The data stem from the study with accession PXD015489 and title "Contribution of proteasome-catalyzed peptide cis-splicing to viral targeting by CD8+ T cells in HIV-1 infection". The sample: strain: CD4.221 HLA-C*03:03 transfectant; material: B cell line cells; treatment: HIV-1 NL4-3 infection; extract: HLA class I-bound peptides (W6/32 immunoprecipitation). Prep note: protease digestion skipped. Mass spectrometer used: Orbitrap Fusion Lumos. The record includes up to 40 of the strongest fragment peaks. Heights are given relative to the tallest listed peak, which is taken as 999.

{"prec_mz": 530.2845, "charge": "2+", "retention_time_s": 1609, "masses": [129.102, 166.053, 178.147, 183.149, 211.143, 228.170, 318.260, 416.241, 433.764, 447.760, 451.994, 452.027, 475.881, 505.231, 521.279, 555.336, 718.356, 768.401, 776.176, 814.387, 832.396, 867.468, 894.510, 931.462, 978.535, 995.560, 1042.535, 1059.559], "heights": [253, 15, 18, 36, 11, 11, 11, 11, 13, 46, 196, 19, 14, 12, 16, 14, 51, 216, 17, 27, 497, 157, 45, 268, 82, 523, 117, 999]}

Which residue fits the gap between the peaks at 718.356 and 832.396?
A gap of 114.040 fits asparagine (N), residue mass 114.043.

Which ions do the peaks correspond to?
166.053 is y1 +M[+15.9949] | 505.231 is y4 +PLE | 718.356 is y6 +GR | 832.396 is y7 +N | 931.462 is y8 +V | 228.170 is b2 +KV | 555.336 is b5 +NGR | 894.510 is b8 +PLE | 447.760 is b8++ | 768.401 is y7-CH4SO | 814.387 is y7-H2O | 867.468 is y8-CH4SO | 211.143 is b2-NH3 | 521.279 is prec-H2O++ | 1059.559 is prec

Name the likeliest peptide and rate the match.
KVNGRPLEM[+15.9949]
Probability: 0.99